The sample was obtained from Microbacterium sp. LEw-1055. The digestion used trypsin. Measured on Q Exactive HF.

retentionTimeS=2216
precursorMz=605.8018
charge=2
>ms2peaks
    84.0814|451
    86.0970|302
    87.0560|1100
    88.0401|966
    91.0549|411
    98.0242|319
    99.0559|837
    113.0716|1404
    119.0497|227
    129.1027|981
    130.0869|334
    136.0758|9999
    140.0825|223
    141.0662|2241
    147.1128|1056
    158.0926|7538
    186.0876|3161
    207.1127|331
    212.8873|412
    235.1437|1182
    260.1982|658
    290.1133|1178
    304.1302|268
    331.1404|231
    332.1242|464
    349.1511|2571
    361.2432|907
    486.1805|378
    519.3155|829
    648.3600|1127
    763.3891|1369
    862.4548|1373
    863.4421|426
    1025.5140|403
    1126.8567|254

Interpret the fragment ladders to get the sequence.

Precursor (2+) at m/z 605.8018: neutral mass 1209.589 Da.

y series, C-terminal end first, starting from the mass of water plus a proton (19.018):
y1 147.1128: +128.0950 = K
y2 260.1982: +113.0854 = L/I
y3 361.2432: +101.0450 = T
y5 519.3155: +158.0723 = maybe A + S, or G + T; order not shown
y6 648.3600: +129.0445 = E
y7 763.3891: +115.0291 = D
y8 862.4548: +99.0657 = V
y9 1025.5140: +163.0592 = Y
Step from the final y ion to the whole peptide (MH+): 185.08 = maybe A + N, or G + Q; order not shown

For the b series, read from the N-terminus and start from a proton (1.007):
b2 186.0876: +185.0803 = maybe A + N, or G + Q; order not shown
b3 349.1511: +163.0635 = Y

That gives {185.0803}YVDE{158.0723}TLK; these steps do not settle the rest. Read L as L or I.

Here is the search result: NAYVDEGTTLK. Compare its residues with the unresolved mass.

185.0803 = NA (calculated 185.080)
158.0723 = GT (calculated 158.069)
The peptide's calculated mass is 1209.588 Da.

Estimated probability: 99%
Peak annotations: 147.1128: y1; 260.1982: y2; 361.2432: y3; 519.3155: y5; 648.3600: y6; 763.3891: y7; 862.4548: y8; 1025.5140: y9; 186.0876: b2; 349.1511: b3; 129.1027: y1-H2O; 130.0869: y1-NH3; 331.1404: b3-H2O; 332.1242: b3-NH3; 87.0560: a1; 158.0926: a2; 84.0814: immonium K-NH3; 86.0970: immonium L/I; 88.0401: immonium D; 136.0758: immonium Y